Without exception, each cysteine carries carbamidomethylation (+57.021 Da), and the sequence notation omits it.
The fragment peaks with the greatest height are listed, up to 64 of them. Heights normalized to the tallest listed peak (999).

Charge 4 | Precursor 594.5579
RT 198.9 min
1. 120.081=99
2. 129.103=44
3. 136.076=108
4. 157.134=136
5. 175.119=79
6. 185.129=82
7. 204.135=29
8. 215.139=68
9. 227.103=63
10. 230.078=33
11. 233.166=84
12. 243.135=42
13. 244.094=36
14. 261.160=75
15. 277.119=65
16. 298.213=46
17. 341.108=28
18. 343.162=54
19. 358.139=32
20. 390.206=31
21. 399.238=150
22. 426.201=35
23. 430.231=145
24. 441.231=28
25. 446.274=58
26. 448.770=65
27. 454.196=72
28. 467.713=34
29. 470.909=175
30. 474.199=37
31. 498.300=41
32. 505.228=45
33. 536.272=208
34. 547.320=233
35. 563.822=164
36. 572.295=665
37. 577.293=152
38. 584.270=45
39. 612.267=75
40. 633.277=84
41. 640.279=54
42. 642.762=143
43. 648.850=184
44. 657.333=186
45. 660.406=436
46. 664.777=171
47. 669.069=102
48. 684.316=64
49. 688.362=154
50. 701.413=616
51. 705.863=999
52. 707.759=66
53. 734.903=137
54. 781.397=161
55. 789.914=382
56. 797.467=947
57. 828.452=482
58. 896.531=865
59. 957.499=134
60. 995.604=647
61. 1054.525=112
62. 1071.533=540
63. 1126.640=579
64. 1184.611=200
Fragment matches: 175.12: y1+ +R, 572.30: y4+ +PYH, 828.45: y7+ +GAK, 957.50: y8+ +E, 1071.53: y9+ +N, 536.27: y9++, 1184.61: y10+ +I, 657.33: y11++ +E, 705.86: y12++ +P, 470.91: y12+++, 185.13: b2+ +AL, 298.21: b3+ +L, 1054.53: y9-NH3+, 157.13: a2+, 505.23: internal-FEID, 120.08: immonium F, 136.08: immonium Y
Top candidate: ALLFEIDYPEINEGAKPYHR
ID confidence: 99%
Modifications: none | Theoretical neutral mass: 2374.1957 Da | Error: +2.8 ppm | Explained intensity: 35% | Bond coverage: 10 of 19 | Taxon: Toxoplasma gondii | Measured neutral mass: 2374.202 Da | Order taken from the database: A1-L2, F4-Y8, G14-K16, P17-H19

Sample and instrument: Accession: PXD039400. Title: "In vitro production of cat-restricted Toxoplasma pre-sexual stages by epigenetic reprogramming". The study's record names Homo sapiens and Toxoplasma gondii RH. Experimental condition: strain: RH AP2XII-1 mAID / AP2XI-2 mAID; material: infected human foreskin fibroblast cells; genotype: AP2XII-1 and AP2XI-2 conditional double knockdown (auxin-inducible degron); treatment: indole-3-acetic acid (AP2 depletion); time: 48 h; medium: DMEM with 10% fetal bovine serum. The peptides come from proteins digested with trypsin. Instrument: Q Exactive HF.